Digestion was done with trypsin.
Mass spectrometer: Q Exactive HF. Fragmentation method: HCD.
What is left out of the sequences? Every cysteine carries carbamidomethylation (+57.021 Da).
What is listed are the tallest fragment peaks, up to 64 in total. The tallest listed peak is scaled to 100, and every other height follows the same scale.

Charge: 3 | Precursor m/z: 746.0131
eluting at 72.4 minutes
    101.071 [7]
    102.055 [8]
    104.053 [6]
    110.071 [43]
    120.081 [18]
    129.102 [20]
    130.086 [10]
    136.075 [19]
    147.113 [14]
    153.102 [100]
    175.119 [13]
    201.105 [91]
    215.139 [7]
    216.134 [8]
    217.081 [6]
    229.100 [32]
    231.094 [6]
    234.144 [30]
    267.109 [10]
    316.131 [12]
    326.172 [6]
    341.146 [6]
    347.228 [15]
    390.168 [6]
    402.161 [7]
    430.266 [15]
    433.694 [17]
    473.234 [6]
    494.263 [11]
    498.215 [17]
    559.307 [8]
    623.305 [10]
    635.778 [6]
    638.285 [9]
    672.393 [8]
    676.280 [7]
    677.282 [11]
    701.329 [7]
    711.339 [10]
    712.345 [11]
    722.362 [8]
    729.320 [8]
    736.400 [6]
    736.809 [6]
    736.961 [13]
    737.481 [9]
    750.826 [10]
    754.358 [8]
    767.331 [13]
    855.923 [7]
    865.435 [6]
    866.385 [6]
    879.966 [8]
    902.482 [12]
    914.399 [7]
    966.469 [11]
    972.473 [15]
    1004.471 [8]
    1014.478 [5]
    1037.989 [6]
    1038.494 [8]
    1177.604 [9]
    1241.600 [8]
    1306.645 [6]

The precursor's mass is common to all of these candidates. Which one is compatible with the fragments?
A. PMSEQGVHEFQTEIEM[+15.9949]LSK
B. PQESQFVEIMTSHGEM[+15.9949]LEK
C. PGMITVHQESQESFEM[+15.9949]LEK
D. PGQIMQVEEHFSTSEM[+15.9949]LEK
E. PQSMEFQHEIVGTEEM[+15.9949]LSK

Answer: A (PMSEQGVHEFQTEIEM[+15.9949]LSK).

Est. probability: 99%
Ion assignments: 147.113 is y1, 234.144 is y2, 347.228 is y3, 494.263 is y4, 623.305 is y5, 865.435 is y7, 1241.600 is y10, 754.358 is y12 2+, 1004.471 is y17 2+, 229.100 is b2, 316.131 is b3, 729.320 is b7, 866.385 is b8, 433.694 is b8 2+, 498.215 is b9 2+, 635.778 is b11 2+, 750.826 is b13 2+, 129.102 is y1-H2O, 130.086 is y1-NH3, 216.134 is y2-H2O, 430.266 is y4-CH4SO, 559.307 is y5-CH4SO, 672.393 is y6-CH4SO, 902.482 is y8-CH4SO, 1177.604 is y10-CH4SO, 1306.645 is y11-CH4SO, 722.362 is y12-CH4SO 2+, 972.473 is y17-CH4SO 2+, 201.105 is a2, 701.329 is a7, 217.081 is int(SE), 267.109 is int(HE), 390.168 is int(IEM[+15.9949]), 402.161 is int(SEQG), 101.071 is immonium Q, 102.055 is immonium E, 104.053 is immonium M, 110.071 is immonium H, 120.081 is immonium F